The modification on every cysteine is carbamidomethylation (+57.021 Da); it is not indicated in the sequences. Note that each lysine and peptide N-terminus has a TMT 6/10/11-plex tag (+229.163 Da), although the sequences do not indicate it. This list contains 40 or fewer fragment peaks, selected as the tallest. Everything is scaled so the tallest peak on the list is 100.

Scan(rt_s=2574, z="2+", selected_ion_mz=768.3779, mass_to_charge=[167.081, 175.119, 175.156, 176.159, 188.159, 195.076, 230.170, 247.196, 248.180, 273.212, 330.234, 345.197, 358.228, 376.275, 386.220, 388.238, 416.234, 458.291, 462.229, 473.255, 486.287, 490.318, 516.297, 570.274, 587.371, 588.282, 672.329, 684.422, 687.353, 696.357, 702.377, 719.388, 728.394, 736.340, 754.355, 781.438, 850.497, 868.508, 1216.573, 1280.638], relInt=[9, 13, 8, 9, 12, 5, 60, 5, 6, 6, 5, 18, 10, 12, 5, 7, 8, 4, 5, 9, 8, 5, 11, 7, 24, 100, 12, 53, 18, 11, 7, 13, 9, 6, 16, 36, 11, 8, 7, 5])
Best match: DAGDPS[Phospho]PPNK, 99%
Modifications: phosphorylation on S6 | Formula: C57[13C]8H105N14[15N]2O24P | Theoretical neutral mass: 1534.7434 Da | Intensity explained: 59% | Protein: WW domain-containing adapter protein with coiled-coil (WAC, Q9BTA9) | Protein positions: 48-57 | Taxon: Homo sapiens | Observed mass: 1534.741 Da
Peak labels: 230.17 = intact tag; 345.20 = b1; 376.28 = y1; 388.24 = a2; 416.23 = b2; 473.26 = b3; 490.32 = y2; 570.27 = b4-H2O; 587.37 = y3; 588.28 = b4; 684.42 = y4; 719.39 = precursor-H3PO4(2+); 754.36 = b6-H3PO4; 850.50 = y6-H3PO4

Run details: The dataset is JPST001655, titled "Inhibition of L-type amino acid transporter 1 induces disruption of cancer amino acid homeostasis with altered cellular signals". The sample was sourced from Homo sapiens. The sample: material: biliary tract cancer cells; strain: KKU-100; time: 30 min; extract: Fe(III)-IMAC phosphopeptide enrichment. The protein sample was treated with trypsin for digestion. The experiment used Q Exactive as its mass spectrometer.